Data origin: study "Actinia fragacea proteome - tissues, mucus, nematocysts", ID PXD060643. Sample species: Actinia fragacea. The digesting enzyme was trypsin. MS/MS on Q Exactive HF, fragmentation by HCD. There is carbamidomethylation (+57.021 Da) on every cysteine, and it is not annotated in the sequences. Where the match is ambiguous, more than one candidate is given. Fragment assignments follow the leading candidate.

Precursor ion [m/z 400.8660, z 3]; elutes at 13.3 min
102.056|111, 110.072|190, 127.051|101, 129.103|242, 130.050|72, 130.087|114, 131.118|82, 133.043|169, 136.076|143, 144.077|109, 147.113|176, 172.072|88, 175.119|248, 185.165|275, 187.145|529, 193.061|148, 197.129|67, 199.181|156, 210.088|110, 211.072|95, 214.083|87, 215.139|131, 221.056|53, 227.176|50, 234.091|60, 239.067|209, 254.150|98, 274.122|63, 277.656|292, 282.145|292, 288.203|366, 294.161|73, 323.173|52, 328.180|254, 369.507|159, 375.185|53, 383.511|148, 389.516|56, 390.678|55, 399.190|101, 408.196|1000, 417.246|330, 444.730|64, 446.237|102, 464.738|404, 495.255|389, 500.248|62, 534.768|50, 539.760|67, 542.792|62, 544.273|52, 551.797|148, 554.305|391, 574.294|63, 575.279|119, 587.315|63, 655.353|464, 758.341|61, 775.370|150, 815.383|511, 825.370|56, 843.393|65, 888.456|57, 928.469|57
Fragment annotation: 408.196 [y6++], 187.145 [internal-TI-CO], 815.383 [y6], 655.353 [y5], 464.738 [y7++], 554.305 [y4], 288.203 [y2], 417.246 [y3], 277.656 [y4++], 328.180 [y5++], 175.119 [y1], 110.072 [imm H], 133.043 [imm C(cam)], 215.139 [internal-TI], 102.056 [imm E], 144.077 [a2], 399.190 [y6-H2O++], 172.072 [b2], 197.129 [internal-TI-H2O], 274.122 [internal-IC], 928.469 [y7], 534.768 [y9-H2O++]
Peptide candidates:
#1 NGTICTHELR, 99%
PTMs: only the fixed ones; Calculated mass: 1199.5717 Da; Bond coverage: 8 of 9; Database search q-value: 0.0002; From protein: Calmodulin-like isoform X1 (LOC116309065, A0A6P8J5S5); Residues: 62-71; Residues whose order the peaks leave open: N1-G2